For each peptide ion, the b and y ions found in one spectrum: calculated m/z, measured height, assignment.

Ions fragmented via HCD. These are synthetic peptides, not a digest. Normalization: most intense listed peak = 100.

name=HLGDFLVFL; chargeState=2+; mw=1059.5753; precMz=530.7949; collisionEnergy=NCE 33
Peak m/z|RelativeIntensity|assignment
132.102|18|y1
251.150|19|b2
279.170|84|y2
308.172|2|b3
423.199|13|b4
570.267|43|b5
683.351|100|b6
782.420|78|b7
929.488|6|b8

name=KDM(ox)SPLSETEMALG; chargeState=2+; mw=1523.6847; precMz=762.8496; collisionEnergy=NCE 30
Peak m/z|RelativeIntensity|assignment
189.123|77|y2
244.129|7|b2
260.160|13|y3
391.201|5|y4
478.197|14|b4
503.232|25|b9^2
567.753|53|b10^2
633.273|34|b11^2
668.792|26|b12^2
688.333|40|b6
775.365|14|b7
904.408|28|b8
1005.456|15|b9
1134.498|100|b10
1265.539|24|b11
1336.576|52|b12

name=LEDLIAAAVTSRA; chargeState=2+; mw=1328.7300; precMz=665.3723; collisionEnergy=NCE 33
Peak m/z|RelativeIntensity|assignment
243.134|20|b2
246.156|2|y2
333.188|3|y3
358.161|79|b3
434.236|11|y4
471.245|24|b4
533.304|16|y5
584.329|3|b5
604.341|27|y6
655.366|2|b6
675.378|43|y7
746.416|100|y8
859.500|37|y9
972.584|7|y10
1087.611|18|y11
1216.653|2|y12

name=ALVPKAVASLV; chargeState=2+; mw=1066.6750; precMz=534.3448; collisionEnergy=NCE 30
Peak m/z|RelativeIntensity|assignment
118.086|36|y1
185.128|100|b2
231.170|22|y2
284.197|26|b3
318.202|4|y3
392.750|10|y8^2
442.284|5|y9^2
580.382|5|b6
679.450|8|b7
750.487|10|b8
784.493|95|y8
837.519|40|b9
883.561|14|y9
950.603|12|b10

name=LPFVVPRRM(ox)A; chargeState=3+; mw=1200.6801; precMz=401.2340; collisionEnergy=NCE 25
Peak m/z|RelativeIntensity|assignment
211.144|4|b2
373.211|4|y6^2
422.745|24|y7^2
496.279|78|y8^2
544.805|100|y9^2

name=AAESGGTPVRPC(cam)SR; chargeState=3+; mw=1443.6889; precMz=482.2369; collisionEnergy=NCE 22
Peak m/z|RelativeIntensity|assignment
143.081|26|b2
272.124|9|b3
338.171|1|y5^2
359.156|3|b4
436.232|20|y7^2
486.756|3|y8^2
515.267|12|y9^2
543.777|41|y10^2
587.293|100|y11^2
651.815|89|y12^2
687.333|9|y13^2

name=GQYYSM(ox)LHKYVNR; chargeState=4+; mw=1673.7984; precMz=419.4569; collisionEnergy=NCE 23
Peak m/z|RelativeIntensity|assignment
175.119|3|y1
186.087|33|b2
289.162|4|y2
340.198|6|y5^2
349.151|2|b3
388.230|5|y3
388.538|13|y9^3
408.727|9|y6^2
442.892|48|y10^3
465.269|7|y7^2
497.247|95|y11^3
538.787|8|y8^2
551.294|8|y4
582.303|100|y9^2
663.835|40|y10^2
679.389|3|y5

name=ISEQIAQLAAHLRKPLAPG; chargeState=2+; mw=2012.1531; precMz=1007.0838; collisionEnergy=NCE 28
Peak m/z|RelativeIntensity|assignment
173.092|16|y2
244.129|6|y3
454.266|14|y5
458.225|39|b4
571.309|11|b5
582.361|11|y6
642.346|6|b6
721.933|13|y14^2
738.462|15|y7
770.404|16|b7
780.454|16|b14^2
851.546|19|y8
885.523|22|b16^2
907.026|13|y17^2
921.041|100|b17^2
988.605|18|y9
1059.642|21|y10
1130.679|38|y11
1162.621|14|b11
1243.763|16|y12
1275.706|13|b12
1371.822|13|y13
1431.807|8|b13
1442.859|26|y14
1559.902|14|b14

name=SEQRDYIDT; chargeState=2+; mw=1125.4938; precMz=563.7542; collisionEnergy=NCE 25
Peak m/z|RelativeIntensity|assignment
120.066|21|y1
217.082|51|b2
235.092|54|y2
348.177|2|y3
390.170|9|b6^2
446.712|5|b7^2
501.242|4|b4
504.225|27|b8^2
511.240|1|y4
616.269|6|b5
779.332|49|b6
782.368|3|y6
892.416|100|b7
910.427|10|y7
1007.443|35|b8

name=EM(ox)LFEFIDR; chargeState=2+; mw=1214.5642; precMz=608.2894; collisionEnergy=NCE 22
Peak m/z|RelativeIntensity|assignment
175.119|21|y1
277.085|34|b2
290.146|41|y2
390.169|14|b3
403.230|31|y3
470.250|14|y7^2
550.298|73|y4
679.341|100|y5
826.409|78|y6
939.493|52|y7

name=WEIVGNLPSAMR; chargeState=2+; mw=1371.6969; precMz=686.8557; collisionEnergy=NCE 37
Peak m/z|RelativeIntensity|assignment
175.119|17|y1
306.159|3|y2
316.129|100|b2
377.197|2|y3
429.213|14|b3
464.229|4|y4
561.281|51|y5
674.365|12|y6
788.408|14|y7
845.430|90|y8
944.498|72|y9
1057.582|48|y10
1186.625|16|y11

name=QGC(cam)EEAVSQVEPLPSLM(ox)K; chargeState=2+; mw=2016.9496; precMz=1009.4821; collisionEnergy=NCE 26
Peak m/z|RelativeIntensity|assignment
147.113|4|y1
186.087|2|b2
294.148|12|y2
346.118|9|b3
407.232|9|y3
475.161|7|b4
494.264|5|y4
591.317|100|y5
604.203|12|b5
675.240|19|b6
704.401|3|y6
774.309|36|b7
801.454|75|y7
861.341|9|b8
916.942|2|y16^2
930.496|45|y8
989.399|8|b9
1029.565|24|y9
1088.468|17|b10
1157.623|11|y10
1217.510|16|b11
1244.656|66|y11
1343.724|15|y12
1414.761|9|y13
1427.647|11|b13
1543.804|3|y14
1672.846|1|y15